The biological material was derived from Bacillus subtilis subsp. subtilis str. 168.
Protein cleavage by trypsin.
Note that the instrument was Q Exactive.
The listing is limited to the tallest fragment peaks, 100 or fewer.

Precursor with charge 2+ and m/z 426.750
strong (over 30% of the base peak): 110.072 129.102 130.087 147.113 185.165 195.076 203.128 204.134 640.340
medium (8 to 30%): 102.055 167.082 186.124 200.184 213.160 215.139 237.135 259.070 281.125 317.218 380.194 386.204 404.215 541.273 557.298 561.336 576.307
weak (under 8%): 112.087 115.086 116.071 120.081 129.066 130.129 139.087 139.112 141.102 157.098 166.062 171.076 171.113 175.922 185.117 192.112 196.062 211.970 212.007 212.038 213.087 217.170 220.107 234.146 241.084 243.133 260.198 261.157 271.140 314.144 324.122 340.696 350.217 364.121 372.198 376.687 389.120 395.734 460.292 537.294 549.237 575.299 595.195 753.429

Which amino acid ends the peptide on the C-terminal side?
Lysine, symbol K.

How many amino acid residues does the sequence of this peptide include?
The peptide is 7 residues long.

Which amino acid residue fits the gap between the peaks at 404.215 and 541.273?
The gap equals 137.058 and corresponds to histidine (H), which has a residue mass of 137.059.

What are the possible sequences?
{"VIVHE(me)NK": 0.90}

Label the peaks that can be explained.
110.072 is imm(H); 129.102 is y1-H2O; 130.087 is y1-NH3; 147.113 is y1; 185.165 is a2; 213.160 is b2; 261.157 is y2; 271.140 is y4^2+; 350.217 is internal-IVH; 380.194 is internal-VHE(me); 386.204 is y3-H2O; 404.215 is y3; 541.273 is y4; 640.340 is y5; 753.429 is y6